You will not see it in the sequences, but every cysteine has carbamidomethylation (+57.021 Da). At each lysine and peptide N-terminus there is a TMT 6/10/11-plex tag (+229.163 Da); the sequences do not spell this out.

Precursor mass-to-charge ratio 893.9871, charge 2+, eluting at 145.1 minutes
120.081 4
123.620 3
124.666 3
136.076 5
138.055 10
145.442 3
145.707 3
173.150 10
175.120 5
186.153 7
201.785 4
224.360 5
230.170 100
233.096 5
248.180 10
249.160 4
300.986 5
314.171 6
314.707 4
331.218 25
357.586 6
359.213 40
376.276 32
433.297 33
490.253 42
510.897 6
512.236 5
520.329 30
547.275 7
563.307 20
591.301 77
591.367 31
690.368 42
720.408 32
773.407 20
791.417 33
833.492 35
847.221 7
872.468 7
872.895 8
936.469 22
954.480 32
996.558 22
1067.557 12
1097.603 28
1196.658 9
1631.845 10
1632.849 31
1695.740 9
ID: EMTVTYIEASGK, 99%
Calculated monoisotopic mass: 1785.9588 Da
Matched intensity: 80%
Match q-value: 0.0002
From protein: Tartrate-resistant acid phosphatase type 5 (ACP5, P13686)
Position in protein: 301-312
Taxon: Homo sapiens
Order not shown by the fragments: none
Marked peaks: 230.170 cleaved tag, 591.301 b3, 690.368 b4, 490.253 b2, 359.213 b1, 833.492 y6, 433.297 y2, 791.417 b5, 376.276 y1, 954.480 b6, 720.408 y5, 591.367 y4, 520.329 y3, 1097.603 y8, 331.218 a1, 996.558 y7, 936.469 b6-H2O, 773.407 b5-H2O, 563.307 a3, 1067.557 b7, 314.171 int IEA, 136.076 immonium Y, 233.096 int MT

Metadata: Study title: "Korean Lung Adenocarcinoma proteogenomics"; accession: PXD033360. Species of origin: Homo sapiens. The sample: material: lung tissue; clinical group: never-smoker lung adenocarcinoma without EGFR or ALK alteration; extract: tryptic peptides, high-pH reversed-phase fraction, global proteome; fraction: 13. The peptides come from proteins digested with trypsin. Measured on Q Exactive (HCD).